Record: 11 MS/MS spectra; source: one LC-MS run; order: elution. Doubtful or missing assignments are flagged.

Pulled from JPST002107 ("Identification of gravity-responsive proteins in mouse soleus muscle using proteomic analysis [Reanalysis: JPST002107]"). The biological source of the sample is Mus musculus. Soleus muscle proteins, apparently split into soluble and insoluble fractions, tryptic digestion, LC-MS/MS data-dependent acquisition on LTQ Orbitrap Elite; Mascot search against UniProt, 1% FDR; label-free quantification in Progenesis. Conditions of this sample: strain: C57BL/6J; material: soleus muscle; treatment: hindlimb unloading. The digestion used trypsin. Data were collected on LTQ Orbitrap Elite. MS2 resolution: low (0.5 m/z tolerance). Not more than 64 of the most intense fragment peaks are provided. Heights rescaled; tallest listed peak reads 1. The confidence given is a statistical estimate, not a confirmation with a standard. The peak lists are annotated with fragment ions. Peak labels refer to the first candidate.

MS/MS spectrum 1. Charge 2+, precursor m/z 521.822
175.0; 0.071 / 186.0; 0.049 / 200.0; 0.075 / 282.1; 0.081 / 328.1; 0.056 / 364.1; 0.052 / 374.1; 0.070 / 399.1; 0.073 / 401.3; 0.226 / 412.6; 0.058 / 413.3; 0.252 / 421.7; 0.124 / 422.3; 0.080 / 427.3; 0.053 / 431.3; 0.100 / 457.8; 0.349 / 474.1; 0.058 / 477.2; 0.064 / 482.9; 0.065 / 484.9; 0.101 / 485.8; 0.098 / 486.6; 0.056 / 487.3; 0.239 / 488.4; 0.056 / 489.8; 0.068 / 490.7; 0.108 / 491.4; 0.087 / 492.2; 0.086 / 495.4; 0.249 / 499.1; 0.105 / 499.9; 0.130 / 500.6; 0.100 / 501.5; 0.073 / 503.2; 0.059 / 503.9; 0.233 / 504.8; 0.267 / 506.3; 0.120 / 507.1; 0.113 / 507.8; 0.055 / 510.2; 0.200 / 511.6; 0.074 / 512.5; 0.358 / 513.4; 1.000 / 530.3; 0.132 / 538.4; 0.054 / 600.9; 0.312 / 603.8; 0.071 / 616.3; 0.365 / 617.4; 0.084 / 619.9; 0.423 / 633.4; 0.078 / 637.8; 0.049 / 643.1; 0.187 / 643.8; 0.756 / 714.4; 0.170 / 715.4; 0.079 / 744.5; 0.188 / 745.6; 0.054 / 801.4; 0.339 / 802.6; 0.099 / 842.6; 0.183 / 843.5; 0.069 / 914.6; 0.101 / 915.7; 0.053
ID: no peptide assigned

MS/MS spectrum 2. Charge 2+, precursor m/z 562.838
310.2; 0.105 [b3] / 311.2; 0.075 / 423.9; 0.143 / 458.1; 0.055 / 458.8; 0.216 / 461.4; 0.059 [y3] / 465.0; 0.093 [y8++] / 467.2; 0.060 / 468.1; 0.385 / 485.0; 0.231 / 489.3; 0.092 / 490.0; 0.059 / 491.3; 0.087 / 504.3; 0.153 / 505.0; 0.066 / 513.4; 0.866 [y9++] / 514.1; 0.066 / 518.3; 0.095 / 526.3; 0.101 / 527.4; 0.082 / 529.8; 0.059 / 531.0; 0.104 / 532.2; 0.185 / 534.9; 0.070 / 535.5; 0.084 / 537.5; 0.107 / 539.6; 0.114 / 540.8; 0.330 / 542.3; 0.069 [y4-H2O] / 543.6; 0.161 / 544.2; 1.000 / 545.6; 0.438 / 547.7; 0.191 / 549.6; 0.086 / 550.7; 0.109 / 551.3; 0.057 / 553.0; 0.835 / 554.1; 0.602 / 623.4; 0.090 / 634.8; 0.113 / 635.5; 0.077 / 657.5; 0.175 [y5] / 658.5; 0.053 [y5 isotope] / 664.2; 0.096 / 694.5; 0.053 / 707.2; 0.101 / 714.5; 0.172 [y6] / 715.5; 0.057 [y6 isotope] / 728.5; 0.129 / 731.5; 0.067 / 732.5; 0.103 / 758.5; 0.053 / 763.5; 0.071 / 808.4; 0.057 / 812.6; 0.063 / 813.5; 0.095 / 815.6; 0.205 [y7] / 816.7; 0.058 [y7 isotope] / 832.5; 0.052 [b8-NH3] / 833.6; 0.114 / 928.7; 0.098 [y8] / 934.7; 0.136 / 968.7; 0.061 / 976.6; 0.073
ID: VPLTGPVK(+57.02)EK (55%) / VPLTGPVKE(+57.02)K (15%) / anything else (30%)
Localization is not certain.

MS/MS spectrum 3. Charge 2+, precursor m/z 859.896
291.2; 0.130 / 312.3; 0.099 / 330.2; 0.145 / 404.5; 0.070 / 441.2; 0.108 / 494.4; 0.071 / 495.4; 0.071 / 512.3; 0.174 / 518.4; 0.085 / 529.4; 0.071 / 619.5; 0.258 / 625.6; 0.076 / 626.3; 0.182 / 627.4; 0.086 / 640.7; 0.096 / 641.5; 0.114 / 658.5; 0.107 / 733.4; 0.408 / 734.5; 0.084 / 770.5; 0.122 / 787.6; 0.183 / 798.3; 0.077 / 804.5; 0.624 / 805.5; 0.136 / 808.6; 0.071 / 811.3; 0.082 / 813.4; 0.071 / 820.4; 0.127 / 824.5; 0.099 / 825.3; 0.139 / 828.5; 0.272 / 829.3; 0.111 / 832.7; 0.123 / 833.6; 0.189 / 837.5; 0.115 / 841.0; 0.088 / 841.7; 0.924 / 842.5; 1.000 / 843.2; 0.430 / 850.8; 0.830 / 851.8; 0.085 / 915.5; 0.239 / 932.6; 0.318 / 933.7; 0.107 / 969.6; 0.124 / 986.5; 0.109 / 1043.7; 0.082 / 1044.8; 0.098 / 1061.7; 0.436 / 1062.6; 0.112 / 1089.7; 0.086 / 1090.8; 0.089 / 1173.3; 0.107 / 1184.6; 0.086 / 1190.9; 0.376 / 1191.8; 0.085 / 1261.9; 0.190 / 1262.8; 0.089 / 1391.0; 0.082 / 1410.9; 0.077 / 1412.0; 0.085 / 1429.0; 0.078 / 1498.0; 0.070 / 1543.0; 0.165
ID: unassigned

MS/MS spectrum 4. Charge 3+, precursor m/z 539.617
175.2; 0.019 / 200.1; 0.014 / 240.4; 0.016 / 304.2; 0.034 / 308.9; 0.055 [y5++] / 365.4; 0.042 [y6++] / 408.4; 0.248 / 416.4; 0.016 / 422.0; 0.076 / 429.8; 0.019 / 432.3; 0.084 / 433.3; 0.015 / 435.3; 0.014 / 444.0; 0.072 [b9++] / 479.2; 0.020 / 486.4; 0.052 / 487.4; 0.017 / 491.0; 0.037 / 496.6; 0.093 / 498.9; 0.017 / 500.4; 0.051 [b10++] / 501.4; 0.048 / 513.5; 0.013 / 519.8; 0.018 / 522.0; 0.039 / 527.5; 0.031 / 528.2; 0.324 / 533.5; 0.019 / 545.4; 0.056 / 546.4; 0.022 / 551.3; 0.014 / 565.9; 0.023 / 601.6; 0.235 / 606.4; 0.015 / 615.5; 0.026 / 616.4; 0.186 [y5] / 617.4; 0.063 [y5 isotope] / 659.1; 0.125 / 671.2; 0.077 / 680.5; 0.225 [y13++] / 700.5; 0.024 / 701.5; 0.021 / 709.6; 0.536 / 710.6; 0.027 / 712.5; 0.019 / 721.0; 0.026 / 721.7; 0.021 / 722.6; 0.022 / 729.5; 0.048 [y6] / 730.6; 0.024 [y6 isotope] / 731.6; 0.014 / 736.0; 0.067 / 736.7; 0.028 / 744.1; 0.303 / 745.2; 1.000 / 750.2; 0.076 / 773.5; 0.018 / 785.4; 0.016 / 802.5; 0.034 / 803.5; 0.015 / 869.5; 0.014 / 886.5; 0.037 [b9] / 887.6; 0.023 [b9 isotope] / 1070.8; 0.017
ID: RVSGDGAQDLDRGLR with an M+2 precursor (80%) / anything else (20%)

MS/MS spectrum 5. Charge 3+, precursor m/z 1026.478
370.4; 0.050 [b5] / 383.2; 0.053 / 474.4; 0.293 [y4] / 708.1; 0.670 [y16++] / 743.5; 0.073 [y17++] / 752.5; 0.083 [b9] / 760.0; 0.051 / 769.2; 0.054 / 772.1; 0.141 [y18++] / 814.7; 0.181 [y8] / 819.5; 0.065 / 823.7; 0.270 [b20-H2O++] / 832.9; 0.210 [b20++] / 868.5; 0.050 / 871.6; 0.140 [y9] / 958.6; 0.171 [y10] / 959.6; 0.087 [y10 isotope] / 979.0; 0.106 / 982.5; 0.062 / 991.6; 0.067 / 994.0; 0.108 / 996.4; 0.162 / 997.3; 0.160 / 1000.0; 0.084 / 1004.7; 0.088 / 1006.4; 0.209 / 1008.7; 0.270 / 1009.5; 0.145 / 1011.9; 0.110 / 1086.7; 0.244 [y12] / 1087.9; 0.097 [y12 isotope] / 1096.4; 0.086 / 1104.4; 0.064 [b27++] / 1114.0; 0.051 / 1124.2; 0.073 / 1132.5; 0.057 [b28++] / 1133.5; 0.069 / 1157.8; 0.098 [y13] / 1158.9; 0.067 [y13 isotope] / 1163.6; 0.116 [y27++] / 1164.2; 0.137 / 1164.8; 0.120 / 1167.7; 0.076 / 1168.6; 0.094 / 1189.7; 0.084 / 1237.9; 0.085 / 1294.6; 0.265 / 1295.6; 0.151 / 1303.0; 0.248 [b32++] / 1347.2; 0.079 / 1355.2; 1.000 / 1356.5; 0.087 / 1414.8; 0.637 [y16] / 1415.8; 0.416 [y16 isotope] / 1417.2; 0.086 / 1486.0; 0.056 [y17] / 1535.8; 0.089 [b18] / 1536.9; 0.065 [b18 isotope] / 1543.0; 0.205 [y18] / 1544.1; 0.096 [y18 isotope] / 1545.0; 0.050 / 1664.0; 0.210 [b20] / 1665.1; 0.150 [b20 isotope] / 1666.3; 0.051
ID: GPSGAP(+15.99)GPDGNKGEAGAVGAP(+15.99)GSAGASGP(+15.99)GGLP(+15.99)GER (35%) / anything else (65%)

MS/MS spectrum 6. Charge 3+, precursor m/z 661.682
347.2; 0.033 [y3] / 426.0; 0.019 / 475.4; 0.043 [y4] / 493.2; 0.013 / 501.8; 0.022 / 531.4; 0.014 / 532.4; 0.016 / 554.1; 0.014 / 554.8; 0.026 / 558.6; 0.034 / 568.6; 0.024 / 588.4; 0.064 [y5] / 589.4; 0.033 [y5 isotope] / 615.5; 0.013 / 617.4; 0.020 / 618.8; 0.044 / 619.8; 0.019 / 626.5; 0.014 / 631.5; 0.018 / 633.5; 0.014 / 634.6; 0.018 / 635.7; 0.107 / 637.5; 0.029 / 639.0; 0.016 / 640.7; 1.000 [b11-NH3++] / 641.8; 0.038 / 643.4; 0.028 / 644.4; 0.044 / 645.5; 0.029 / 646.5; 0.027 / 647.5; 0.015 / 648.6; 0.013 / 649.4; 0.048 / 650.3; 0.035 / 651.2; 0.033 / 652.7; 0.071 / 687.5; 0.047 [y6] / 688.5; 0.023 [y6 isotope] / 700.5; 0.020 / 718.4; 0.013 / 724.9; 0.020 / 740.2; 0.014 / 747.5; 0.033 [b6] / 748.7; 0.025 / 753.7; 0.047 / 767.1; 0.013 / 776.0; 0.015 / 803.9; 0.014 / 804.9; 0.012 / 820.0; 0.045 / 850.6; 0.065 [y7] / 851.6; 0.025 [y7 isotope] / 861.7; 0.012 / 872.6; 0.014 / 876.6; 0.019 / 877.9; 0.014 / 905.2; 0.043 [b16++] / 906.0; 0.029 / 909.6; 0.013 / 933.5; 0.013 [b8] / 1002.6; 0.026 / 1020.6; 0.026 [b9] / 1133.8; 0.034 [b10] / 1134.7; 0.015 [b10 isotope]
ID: (+57.02)-RLGFSEEGSLYVLKGDR (35%) / RLGFSE(+57.02)EGSLYVLKGDR (30%) / anything else (35%)
Localization is not certain.

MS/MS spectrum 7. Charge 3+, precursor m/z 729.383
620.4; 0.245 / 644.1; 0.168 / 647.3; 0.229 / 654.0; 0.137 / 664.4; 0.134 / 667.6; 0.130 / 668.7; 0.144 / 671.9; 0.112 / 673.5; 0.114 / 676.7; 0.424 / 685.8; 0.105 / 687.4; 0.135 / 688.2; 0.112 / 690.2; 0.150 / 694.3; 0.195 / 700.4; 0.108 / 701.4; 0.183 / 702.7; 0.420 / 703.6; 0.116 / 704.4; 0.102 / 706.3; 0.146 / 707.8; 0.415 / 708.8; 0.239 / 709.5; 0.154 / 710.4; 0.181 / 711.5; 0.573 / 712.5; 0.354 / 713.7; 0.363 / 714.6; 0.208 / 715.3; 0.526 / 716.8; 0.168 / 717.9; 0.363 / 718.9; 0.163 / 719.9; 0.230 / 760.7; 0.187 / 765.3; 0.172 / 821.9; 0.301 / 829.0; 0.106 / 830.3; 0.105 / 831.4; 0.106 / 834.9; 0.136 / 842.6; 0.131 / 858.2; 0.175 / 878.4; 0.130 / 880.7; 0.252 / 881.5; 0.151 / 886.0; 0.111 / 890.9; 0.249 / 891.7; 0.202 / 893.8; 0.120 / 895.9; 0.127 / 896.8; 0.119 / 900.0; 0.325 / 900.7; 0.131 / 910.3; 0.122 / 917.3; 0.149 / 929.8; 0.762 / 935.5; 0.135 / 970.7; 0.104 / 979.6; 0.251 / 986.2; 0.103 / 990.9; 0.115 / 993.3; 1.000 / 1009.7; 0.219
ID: no reliable match

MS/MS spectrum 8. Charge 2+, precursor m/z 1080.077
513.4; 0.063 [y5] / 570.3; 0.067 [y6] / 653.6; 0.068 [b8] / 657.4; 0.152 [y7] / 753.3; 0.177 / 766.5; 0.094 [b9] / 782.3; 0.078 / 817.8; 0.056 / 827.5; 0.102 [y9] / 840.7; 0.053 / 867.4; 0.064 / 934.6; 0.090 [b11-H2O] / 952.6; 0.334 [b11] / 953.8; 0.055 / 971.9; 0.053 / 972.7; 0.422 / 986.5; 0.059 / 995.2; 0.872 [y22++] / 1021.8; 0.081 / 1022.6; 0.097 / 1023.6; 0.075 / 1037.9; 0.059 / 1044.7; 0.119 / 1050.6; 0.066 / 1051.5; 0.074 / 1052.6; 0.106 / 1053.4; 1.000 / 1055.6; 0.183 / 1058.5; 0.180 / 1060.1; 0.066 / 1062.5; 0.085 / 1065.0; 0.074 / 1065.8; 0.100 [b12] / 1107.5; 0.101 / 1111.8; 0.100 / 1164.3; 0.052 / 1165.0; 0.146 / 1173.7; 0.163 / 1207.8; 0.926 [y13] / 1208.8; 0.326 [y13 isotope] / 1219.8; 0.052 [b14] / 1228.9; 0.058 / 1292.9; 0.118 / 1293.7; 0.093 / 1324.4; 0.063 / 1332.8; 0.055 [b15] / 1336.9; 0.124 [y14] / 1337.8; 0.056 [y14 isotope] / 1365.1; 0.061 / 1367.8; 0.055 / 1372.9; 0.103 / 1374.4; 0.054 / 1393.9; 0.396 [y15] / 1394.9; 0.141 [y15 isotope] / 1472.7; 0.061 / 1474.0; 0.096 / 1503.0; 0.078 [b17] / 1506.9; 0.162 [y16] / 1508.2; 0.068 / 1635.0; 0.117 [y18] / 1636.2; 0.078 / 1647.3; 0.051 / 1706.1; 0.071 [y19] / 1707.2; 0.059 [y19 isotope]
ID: GLP(+15.99)GIAGALGEP(+15.99)GPLGISGPP(+15.99)GAR (60%) / GLP(+15.99)GIAGALGEPGP(+15.99)LGISGPP(+15.99)GAR (10%) / anything else (30%)
Localization is not certain.

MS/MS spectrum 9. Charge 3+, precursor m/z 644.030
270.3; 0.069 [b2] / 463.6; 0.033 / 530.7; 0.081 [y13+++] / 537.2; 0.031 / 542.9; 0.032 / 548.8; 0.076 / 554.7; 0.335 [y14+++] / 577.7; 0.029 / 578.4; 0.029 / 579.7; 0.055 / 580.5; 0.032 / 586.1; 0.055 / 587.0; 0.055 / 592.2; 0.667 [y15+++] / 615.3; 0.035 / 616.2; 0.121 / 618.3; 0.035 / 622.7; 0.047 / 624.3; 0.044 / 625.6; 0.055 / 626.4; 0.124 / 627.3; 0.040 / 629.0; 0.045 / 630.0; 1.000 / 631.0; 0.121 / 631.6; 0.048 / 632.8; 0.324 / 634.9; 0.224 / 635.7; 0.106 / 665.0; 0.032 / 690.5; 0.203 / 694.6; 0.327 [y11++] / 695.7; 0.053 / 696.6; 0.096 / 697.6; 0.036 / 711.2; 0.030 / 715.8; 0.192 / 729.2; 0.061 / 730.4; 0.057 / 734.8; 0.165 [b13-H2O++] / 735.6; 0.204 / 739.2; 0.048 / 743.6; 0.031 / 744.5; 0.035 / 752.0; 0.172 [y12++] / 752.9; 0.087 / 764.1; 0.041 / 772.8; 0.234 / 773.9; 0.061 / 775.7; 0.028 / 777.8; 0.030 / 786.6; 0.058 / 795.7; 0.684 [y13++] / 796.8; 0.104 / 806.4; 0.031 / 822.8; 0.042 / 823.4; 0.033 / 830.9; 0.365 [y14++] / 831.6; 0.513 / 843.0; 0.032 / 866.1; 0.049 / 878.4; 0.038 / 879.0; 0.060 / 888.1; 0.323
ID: (+43.01)-ILASDKPYILAEELRR (75%) / anything else (25%)

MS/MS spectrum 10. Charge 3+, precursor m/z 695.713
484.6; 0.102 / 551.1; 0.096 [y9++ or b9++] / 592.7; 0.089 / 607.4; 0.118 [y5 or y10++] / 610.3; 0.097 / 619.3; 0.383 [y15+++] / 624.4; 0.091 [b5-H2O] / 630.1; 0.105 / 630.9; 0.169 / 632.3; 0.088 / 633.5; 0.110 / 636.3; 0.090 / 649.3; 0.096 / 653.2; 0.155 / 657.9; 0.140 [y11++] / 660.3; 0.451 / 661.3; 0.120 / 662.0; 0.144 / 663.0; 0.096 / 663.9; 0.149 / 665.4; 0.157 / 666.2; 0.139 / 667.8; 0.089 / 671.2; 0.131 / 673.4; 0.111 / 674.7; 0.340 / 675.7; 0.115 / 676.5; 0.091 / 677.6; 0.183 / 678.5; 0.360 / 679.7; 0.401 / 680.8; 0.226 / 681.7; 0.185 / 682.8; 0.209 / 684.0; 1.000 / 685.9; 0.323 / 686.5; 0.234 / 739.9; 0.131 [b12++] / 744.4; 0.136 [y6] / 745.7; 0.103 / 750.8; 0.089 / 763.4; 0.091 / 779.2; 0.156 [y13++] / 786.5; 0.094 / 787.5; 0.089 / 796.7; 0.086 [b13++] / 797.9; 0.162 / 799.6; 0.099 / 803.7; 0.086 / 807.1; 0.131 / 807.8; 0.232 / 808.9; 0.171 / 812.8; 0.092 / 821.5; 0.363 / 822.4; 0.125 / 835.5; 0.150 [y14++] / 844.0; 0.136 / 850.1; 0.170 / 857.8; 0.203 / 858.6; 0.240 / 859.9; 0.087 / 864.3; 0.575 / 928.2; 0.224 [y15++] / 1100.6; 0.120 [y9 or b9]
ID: TEK(+57.02)LLETIDQLHLEFAK (40%) / TEKLLE(+57.02)TIDQLHLEFAK (15%) / TE(+57.02)KLLETIDQLHLEFAK (5%) / (+57.02)-TEKLLETIDQLHLEFAK (5%) / anything else (35%)
Localization is not certain.

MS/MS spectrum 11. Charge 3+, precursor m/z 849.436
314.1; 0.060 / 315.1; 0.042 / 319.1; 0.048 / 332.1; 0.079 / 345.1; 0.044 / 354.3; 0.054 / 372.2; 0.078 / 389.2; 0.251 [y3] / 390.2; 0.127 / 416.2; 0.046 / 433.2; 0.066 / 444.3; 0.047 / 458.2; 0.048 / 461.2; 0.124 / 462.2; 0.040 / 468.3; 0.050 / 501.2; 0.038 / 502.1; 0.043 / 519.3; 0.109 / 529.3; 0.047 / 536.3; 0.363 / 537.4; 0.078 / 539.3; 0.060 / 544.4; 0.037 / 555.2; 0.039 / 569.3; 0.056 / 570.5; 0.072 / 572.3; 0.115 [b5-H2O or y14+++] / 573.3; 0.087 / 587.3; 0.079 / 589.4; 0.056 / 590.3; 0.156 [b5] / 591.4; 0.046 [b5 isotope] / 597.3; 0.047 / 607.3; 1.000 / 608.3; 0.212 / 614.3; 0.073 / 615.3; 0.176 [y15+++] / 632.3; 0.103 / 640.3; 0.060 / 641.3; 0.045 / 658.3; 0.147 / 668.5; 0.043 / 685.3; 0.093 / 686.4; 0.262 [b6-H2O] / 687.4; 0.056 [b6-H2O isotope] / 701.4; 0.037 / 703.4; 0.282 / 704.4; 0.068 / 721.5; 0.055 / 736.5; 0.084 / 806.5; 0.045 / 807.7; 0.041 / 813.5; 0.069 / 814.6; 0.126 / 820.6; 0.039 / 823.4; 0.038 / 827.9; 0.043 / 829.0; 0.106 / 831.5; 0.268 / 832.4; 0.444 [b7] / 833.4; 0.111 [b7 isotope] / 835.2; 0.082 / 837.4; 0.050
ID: (+43.01)-MSVTQNQKNKEVEIDWALIEK (90%)